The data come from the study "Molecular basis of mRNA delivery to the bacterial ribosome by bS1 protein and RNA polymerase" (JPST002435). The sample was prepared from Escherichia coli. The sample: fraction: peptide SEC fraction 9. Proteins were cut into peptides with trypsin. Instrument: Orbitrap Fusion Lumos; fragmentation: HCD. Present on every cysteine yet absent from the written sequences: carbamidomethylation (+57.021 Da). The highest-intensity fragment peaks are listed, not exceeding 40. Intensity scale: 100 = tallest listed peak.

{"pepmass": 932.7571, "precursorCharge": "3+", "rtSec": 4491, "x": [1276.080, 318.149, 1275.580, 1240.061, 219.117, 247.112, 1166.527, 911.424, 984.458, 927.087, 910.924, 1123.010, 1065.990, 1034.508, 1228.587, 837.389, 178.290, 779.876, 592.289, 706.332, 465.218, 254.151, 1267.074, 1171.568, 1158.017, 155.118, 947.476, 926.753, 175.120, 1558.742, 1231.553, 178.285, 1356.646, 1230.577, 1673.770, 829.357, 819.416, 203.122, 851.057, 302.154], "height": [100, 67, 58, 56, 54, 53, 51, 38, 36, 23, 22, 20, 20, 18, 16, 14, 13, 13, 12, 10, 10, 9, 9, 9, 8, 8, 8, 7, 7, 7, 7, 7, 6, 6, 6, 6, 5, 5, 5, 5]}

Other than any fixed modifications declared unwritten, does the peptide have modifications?
Yes. What should be reported: oxidation on M1.

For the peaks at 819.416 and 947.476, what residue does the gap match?
The difference is 128.060, which corresponds to glutamine (Q), residue mass 128.059.

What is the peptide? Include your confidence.
M(+15.99)VAFSNYFFDTTQGHSQINGCTVR
Confidence in the match: very strong, 99%

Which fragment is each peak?
  175.120 y1
  219.117 a2
  247.112 b2
  254.151 b3-CH4SO
  318.149 b3
  465.218 b4
  592.289 y5
  706.332 y6
  779.876 y14^2
  819.416 y7
  829.357 b7
  837.389 y15^2
  910.924 y16^2
  911.424 parent-CH4SO^3
  926.753 parent-H2O^3
  927.087 parent-NH3^3
  947.476 y8
  984.458 y17^2
  1034.508 y9
  1065.990 y18^2
  1123.010 y19^2
  1158.017 y20-NH3^2
  1166.527 y20^2
  1171.568 y10
  1228.587 y11
  1231.553 y21-NH3^2
  1240.061 y21^2
  1267.074 y22-NH3^2
  1275.580 y22^2
  1276.080 y22^2 iso1
  1356.646 y12
  1558.742 y14
  1673.770 y15